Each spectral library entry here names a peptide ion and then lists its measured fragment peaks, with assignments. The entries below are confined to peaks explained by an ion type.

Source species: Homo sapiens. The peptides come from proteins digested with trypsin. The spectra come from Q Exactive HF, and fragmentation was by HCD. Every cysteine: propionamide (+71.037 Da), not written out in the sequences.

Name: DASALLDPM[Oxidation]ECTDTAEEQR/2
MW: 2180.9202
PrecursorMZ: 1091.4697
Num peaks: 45
159.076 5 a2
175.119 9 y1
185.128 4 internal AL
187.071 7 b2
245.096 5 internal PM[Oxidation]
256.093 17 b3-H2O
272.161 7 internal SAL
274.103 11 b3
303.177 13 y2
327.131 41 b4-H2O
342.204 5 internal LLD
343.200 4 internal ASAL
345.141 32 b4
374.140 7 internal PM[Oxidation]E
430.229 14 a5
432.220 10 y3
440.213 14 b5-H2O
458.226 42 b5
543.316 3 a6
553.296 5 b6-H2O
561.258 8 y4
571.311 9 b6
632.297 10 y5
668.324 5 b7-H2O
686.341 6 b7
716.802 8 y12-CH4SO(2+)
717.305 9 y12-CH4SO(2+) 13C
733.347 20 y6
739.795 4 y12-H2O(2+)
748.803 40 y12(2+)
764.260 4 internal PM[Oxidation]ECTD
806.318 3 y13(2+)
848.380 9 y7
949.421 15 y8
1123.469 20 y9
1234.511 4 y10-H2O
1252.511 16 y10
1335.553 4 y11-CH4SO
1399.557 5 y11
1432.604 77 y12-CH4SO
1478.605 6 y12-H2O
1496.604 100 y12
1547.637 27 y13-CH4SO
1611.627 39 y13
1724.722 17 y14
Reliability: 99%